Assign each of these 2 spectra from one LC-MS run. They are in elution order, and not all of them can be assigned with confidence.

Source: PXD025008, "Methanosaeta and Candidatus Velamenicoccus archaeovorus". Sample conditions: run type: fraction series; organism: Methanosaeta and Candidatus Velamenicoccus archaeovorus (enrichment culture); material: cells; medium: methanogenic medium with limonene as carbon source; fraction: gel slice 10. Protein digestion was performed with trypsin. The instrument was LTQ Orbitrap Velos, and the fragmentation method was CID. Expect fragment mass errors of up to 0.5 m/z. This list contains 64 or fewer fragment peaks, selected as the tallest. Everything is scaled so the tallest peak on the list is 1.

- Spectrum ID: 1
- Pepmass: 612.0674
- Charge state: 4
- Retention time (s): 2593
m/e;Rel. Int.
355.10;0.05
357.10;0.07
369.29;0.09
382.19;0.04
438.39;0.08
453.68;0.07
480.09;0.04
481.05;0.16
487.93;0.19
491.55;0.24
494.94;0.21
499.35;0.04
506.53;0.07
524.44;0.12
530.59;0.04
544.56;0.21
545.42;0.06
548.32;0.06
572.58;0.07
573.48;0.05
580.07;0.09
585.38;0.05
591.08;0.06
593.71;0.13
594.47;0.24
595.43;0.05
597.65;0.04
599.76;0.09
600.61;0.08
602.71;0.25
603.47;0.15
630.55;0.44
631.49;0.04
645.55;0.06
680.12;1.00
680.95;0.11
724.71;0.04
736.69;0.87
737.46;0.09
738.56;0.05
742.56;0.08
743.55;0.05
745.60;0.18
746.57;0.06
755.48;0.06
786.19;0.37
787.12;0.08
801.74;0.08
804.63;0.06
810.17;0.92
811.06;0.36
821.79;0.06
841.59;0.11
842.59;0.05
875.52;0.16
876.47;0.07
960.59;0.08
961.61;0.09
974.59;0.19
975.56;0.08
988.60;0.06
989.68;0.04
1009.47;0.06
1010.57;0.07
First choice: VKFEDNAAVIVDDEGVPKGSEVK
Match confidence: 0.85
Next best: other, 0.15
Assignments: 680.12 [y13++], 736.69 [y14++], 630.55 [y12++], 786.19 [y15++], 491.55 [y14+++], 544.56 [b10++], 487.93 [b9++], 974.59 [b9], 875.52 [b8], 593.71 [b11++], 524.44 [y15+++], 975.56 [b9 13C], 876.47 [b8 13C]

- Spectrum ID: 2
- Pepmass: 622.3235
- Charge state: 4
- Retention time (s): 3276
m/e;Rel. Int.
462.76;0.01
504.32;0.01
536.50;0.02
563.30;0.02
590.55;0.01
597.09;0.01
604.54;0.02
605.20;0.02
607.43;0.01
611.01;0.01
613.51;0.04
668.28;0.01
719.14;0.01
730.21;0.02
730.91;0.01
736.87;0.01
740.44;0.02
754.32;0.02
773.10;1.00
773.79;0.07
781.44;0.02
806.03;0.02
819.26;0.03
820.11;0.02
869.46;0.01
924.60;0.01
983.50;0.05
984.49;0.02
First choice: unassigned